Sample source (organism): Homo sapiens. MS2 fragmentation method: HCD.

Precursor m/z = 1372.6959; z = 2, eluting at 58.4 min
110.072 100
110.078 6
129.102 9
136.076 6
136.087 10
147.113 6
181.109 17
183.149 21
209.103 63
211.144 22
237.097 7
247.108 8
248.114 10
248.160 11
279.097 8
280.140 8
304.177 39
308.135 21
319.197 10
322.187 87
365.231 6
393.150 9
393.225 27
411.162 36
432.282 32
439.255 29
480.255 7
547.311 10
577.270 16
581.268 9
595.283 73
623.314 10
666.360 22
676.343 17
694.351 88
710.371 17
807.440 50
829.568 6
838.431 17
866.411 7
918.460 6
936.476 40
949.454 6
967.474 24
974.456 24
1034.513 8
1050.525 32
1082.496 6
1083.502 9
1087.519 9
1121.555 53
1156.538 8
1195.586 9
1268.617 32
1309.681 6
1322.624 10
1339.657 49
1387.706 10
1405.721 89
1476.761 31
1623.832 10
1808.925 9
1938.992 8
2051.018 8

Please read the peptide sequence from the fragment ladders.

From precursor m/z 1372.6959 and charge 2+, the neutral mass comes to 2743.377 Da.

Stepping through the y ions from the C-terminus, beginning from water plus a proton (19.018):
y1 147.113: +128.095 = K
y2 248.160: +101.047 = T
y3 319.197: +71.037 = A
y4 432.282: +113.085 = L/I
y5 547.311: +115.029 = D
y6 710.371: +163.060 = Y
y7 838.431: +128.060 = Q
y8 967.474: +129.043 = E
y9 1082.496: +115.022 = D
y10 1195.586: +113.090 = L/I
y12 1405.721: +210.135 = a gap that may be L/I + P (this step gives no order)
y13 1476.761: +71.040 = A
y14 1623.832: +147.071 = F
y16 1808.925: +185.093 = a gap that may be A + N, or G + Q (this step gives no order)
Mass difference, last y ion to MH+: 935.46 = residues not identified by this step

b series from the N-terminal end, starting value H+ (1.007):
b ion 322.187: +321.180 = residues not identified by this step
b ion 393.225: +71.038 = A
b ion 480.255: +87.030 = S
b ion 595.283: +115.028 = D
b ion 694.351: +99.068 = V
b ion 807.440: +113.089 = L/I
b ion 936.476: +129.036 = E
b ion 1050.525: +114.049 = N
b ion 1121.555: +71.030 = A
b ion 1268.617: +147.062 = F
b ion 1339.657: +71.040 = A

The steps fix (321.180 Da)ASDVLENAFA(210.135 Da)LDEQYDLATK, where a mass stands for residues that they leave open. I and L are not distinguished.

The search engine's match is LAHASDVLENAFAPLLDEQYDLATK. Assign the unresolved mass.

321.180 Da is LAH, whose residues add up to 321.180.
210.135 Da is PL, whose residues add up to 210.137.
Its calculated mass is 2743.370 Da, and the precursor gives 2743.377.

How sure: 99%
Ions assigned: y1 (147.113) | y2 (248.160) | y3 (319.197) | y4 (432.282) | y5 (547.311) | y6 (710.371) | y7 (838.431) | y8 (967.474) | y9 (1082.496) | y10 (1195.586) | y12 (1405.721) | y13 (1476.761) | y14 (1623.832) | y16 (1808.925) | y18 (2051.018) | b3 (322.187) | b4 (393.225) | b5 (480.255) | b6 (595.283) | b7 (694.351) | b8 (807.440) | b9 (936.476) | b10 (1050.525) | b11 (1121.555) | b12 (1268.617) | b13 (1339.657) | y1-H2O (129.102) | y8-H2O (949.454) | y12-H2O (1387.706) | b3-H2O (304.177) | b6-H2O (577.270) | b7-H2O (676.343) | b9-H2O (918.460) | b13-NH3 (1322.624) | a4 (365.231) | a7 (666.360) | int(AH-CO) (181.109) | int(PL-CO) (183.149) | int(AH) (209.103) | int(PL) (211.144) | int(YD) (279.097) | int(AHA) (280.140) | int(HASD) (411.162) | int(PLLD) (439.255) | imm. H (110.072) | imm. Y (136.076)